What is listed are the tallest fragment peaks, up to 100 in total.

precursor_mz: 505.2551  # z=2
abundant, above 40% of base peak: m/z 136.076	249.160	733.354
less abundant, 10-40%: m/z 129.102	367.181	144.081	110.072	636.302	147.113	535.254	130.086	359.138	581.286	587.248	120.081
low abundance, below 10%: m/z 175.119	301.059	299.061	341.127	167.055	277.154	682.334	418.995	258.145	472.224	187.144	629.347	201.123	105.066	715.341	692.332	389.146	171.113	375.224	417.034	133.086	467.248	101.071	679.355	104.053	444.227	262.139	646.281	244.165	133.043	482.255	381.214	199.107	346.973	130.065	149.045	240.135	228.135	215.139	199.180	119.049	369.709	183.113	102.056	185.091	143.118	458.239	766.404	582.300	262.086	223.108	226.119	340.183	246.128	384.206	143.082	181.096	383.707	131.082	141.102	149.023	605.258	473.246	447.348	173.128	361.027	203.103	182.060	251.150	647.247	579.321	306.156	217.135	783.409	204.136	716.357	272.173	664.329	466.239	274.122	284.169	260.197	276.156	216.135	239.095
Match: YLPTC(+57.02)LDK, 99%
Protein match: Dynein axonemal heavy chain 17 (DNAH17, Q9UFH2); Protein positions: 2298-2305; Organism: Homo sapiens; Observed mass: 1008.496 Da; Stretches of unproven order: Y1-L2
What each peak is: {"129.102": "y1-H2O", "130.086": "y1-NH3", "133.043": "imm. C(cam)", "136.076": "imm. Y", "147.113": "y1", "171.113": "int PT-CO", "181.096": "int PT-H2O", "199.107": "int PT", "246.128": "int C(+57.02)L-CO", "249.160": "a2", "262.086": "int TC(+57.02)", "262.139": "y2", "274.122": "int C(+57.02)L", "277.154": "b2", "341.127": "int PTC(+57.02)-H2O", "359.138": "int PTC(+57.02)", "367.181": "y6 2+", "375.224": "y3", "389.146": "int C(+57.02)LD", "472.224": "int LPTC(+57.02)", "535.254": "y4", "587.248": "int PTC(+57.02)LD", "636.302": "y5", "715.341": "y6-H2O", "733.354": "y6"}

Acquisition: Organism of origin: Homo sapiens. Recorded for this sample: material: ejaculated spermatozoa. Digestion of the proteins employed trypsin. The spectra were recorded with HCD fragmentation.